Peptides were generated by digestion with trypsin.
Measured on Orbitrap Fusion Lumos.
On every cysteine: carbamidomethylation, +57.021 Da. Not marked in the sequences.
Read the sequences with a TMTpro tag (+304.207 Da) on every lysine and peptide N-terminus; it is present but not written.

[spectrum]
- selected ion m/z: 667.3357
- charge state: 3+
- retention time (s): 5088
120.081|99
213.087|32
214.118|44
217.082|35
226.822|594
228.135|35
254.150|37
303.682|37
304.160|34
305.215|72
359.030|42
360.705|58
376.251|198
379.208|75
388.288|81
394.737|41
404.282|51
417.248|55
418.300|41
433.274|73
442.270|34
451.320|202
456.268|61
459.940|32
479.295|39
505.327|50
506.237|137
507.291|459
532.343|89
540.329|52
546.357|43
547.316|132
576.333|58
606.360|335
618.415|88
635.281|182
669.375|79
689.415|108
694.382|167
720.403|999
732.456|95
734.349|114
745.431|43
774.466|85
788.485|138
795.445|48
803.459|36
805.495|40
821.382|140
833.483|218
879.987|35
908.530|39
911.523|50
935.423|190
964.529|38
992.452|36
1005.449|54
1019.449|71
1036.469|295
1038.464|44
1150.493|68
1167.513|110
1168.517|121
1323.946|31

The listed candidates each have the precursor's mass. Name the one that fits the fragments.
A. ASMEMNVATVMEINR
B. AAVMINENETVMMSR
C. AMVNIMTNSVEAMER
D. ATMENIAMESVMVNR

C (AMVNIMTNSVEAMER).

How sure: 99%
Fragment matches:
720.40 → b4
507.29 → b2
606.36 → b3
1036.47 → y9
833.48 → b5
376.25 → b1
935.42 → y8
635.28 → y5
821.38 → y7
506.24 → y4
1168.52 → y10 isotope
734.35 → y6
1167.51 → y10
305.22 → whole tag
1019.45 → y9-NH3
1150.49 → y10-NH3
214.12 → internal VN
805.50 → a5
479.30 → a2
964.53 → b6
228.14 → internal NI
304.16 → y2